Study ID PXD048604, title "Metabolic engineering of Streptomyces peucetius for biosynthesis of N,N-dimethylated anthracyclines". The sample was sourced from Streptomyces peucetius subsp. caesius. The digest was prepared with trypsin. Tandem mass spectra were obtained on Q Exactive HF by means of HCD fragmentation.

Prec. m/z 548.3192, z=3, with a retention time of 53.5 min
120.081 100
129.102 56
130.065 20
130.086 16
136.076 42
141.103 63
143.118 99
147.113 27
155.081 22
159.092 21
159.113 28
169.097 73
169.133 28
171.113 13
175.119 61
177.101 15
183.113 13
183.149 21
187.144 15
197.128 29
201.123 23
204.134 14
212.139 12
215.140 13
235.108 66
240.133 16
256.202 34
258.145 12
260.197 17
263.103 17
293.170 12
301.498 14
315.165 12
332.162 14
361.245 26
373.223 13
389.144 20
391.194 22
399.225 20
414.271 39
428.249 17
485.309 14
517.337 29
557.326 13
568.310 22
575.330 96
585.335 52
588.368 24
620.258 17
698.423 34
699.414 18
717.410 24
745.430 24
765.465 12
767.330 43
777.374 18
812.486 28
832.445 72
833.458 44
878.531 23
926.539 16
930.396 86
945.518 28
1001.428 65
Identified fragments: [(147.113, "y1"), (260.197, "y2"), (361.245, "y3"), (517.337, "y5"), (588.368, "y6"), (717.410, "y7"), (832.445, "y8"), (945.518, "y9"), (585.335, "b5"), (293.170, "b5++"), (698.423, "b6"), (926.539, "b8"), (129.102, "y1-H2O"), (130.086, "y1-NH3"), (699.414, "y7-H2O"), (212.139, "b2-H2O"), (568.310, "b5-NH3"), (240.133, "GVT-H2O internal"), (258.145, "GVT internal")]
Call: KTVQQILDEAGVTLK
Estimated probability: 99%
Molecular formula: C72H127N19O24
Calculated mass: 1641.9301 Da
Matched intensity: 26%
Backbone bonds with an ion: 9 of 14
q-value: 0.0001
Protein match: Elongation factor Ts (tsf, A0ABY6ICE8)
Organism: Streptomyces peucetius
Observed mass: 1641.936 Da